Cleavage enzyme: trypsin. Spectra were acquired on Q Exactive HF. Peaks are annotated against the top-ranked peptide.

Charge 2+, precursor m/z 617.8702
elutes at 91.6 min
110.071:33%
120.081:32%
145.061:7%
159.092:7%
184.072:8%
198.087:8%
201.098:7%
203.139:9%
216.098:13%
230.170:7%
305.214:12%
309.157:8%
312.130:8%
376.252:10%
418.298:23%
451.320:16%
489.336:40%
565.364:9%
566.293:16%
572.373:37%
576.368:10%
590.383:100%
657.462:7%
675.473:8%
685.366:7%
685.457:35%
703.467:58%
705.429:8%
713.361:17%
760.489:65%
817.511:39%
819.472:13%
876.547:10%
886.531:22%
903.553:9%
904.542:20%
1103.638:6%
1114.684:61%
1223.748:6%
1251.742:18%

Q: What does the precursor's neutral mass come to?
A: Neutral mass = 2 × (m/z − 1.00728) = 1233.726 Da.

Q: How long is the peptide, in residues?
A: It contains 10 residues.

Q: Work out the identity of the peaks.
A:
- 203.139: y2 +AL
- 418.298: b1 +[+304.2071]-L
- 489.336: b2 +A
- 590.383: b3 +T
- 703.467: b4 +L
- 760.489: b5 +G
- 817.511: b6 +G
- 904.542: b7 +S
- 1103.638: b9 +QA
- 572.373: b3-H2O
- 685.457: b4-H2O
- 886.531: b7-H2O
- 675.473: a4
- 876.547: a7
- 145.061: internal GS
- 198.087: internal SQ-H2O
- 216.098: internal SQ
- 305.214: tag ion

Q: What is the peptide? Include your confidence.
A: [+304.2071]-LATLGGSQAL 0.99